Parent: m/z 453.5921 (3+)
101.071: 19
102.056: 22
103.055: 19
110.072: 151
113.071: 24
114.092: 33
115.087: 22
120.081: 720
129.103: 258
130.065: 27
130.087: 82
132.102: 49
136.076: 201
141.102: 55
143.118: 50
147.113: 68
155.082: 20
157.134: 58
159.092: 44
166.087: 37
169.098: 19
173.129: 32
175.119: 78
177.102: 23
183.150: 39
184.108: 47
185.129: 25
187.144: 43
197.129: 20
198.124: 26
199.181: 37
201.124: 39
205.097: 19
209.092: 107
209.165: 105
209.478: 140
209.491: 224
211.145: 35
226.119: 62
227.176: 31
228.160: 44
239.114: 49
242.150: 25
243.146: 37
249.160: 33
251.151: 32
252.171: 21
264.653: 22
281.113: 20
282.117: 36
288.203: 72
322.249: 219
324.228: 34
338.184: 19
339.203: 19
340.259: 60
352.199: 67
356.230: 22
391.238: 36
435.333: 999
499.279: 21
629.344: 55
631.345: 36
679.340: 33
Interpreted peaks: 147.11: y1 | 391.24: y3 | 264.65: y4^2 | 629.34: y5 | 243.15: b2 | 356.23: b3 | 129.10: y1-H2O | 130.09: y1-NH3 | 226.12: b2-NH3 | 113.07: b2-H2O^2 | 339.20: b3-NH3 | 242.15: int IAG | 338.18: int VTH | 352.20: int THL | 110.07: imm(H) | 120.08: imm(F)
Candidates, best first: {"NKIAGFVTHLMK": "almost certain"}
Formula: C62H103N17O15S; Calculated mass: 1357.7540 Da; Share of listed intensity explained: 33%; Bonds covered: 6 of 11; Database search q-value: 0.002; Residues whose order the peaks leave open: N1-K2, A4-V7, L10-M11

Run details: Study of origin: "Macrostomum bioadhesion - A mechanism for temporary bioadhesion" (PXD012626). Sample: Macrostomum lignano. Conditions of this sample: strain: DV1. The protease here was trypsin. Fragmentation: HCD; instrument: Q Exactive.